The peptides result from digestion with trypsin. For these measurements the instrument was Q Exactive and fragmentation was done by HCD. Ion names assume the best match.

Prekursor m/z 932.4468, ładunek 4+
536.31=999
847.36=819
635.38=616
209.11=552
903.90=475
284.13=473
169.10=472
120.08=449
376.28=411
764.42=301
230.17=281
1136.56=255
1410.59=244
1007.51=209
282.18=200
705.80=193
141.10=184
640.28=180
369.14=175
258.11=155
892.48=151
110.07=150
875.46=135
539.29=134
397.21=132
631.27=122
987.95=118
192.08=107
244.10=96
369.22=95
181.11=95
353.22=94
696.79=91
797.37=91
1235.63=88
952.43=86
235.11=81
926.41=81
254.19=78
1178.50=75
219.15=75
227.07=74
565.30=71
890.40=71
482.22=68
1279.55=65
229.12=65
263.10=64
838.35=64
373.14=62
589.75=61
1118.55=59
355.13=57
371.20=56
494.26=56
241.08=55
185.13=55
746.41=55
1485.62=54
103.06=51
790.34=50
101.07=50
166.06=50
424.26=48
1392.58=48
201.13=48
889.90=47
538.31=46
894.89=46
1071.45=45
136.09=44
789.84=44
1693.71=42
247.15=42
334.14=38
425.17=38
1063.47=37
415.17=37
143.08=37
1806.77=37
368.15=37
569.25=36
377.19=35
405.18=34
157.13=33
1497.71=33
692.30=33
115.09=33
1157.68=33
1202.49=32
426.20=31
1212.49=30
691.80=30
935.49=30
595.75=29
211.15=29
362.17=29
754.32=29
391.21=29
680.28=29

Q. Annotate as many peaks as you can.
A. 101.07 imm Q; 110.07 imm H; 115.09 internal AA-CO; 120.08 imm F; 141.10 internal PA-CO; 143.08 internal AA; 157.13 internal AI-CO; 169.10 internal PA; 181.11 a2; 185.13 internal AI; 201.13 internal LS; 209.11 b2; 211.15 internal LP; 219.15 internal FV-CO; 229.12 internal EV; 230.17 intact tag; 235.11 internal DF-CO; 244.10 internal DQ; 247.15 internal FV; 258.11 internal QE; 263.10 internal DF; 282.18 internal LPA; 284.13 internal PAD; 334.14 internal ADF; 353.22 internal PAIA; 355.13 internal EDQ-H2O; 362.17 internal DFV; 369.14 b3; 371.20 internal IAAD; 373.14 internal EDQ; 376.28 y1; 397.21 internal PADL; 405.18 internal AADF; 415.17 internal MPAD; 424.26 internal PAIAA; 482.22 b4; 494.26 internal PADLP; 536.31 y2; 539.29 internal PAIAAD; 565.30 internal PADLPA; 569.25 b5; 589.75 b10²⁺; 631.27 b11-H2O²⁺; 635.38 y3; 640.28 b11²⁺; 680.28 b6-H2O; 696.79 b12-H2O²⁺; 705.80 b12²⁺; 746.41 y4-H2O; 754.32 b13²⁺; 764.42 y4; 789.84 b14²⁺; 790.34 b14²⁺ isotope; 797.37 b7; 838.35 b15-H2O²⁺; 847.36 b15²⁺; 875.46 y5-NH3; 892.48 y5; 894.89 b16-H2O²⁺; 903.90 b16²⁺; 926.41 b8; 952.43 b17²⁺; 987.95 b18²⁺; 1007.51 y6; 1063.47 b9; 1118.55 y7-H2O; 1136.56 y7; 1178.50 b10; 1235.63 y8; 1279.55 b11; 1392.58 b12-H2O; 1410.59 b12; 1497.71 y10; 1693.71 b15

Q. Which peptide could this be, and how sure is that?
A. AHC[+57.0215]LSEVEHDTMPADLPAIAADFVEDQEVC[+57.0215]K[+229.1629]
Match probability: 0.99

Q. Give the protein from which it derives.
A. Albumin (Alb, P07724, Mus musculus), residues 311 to 341.

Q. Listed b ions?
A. b2, b3, b4, b5, b7, b8, b9, b10, b11, b12, b13, b14, b15, b16, b17 and b18.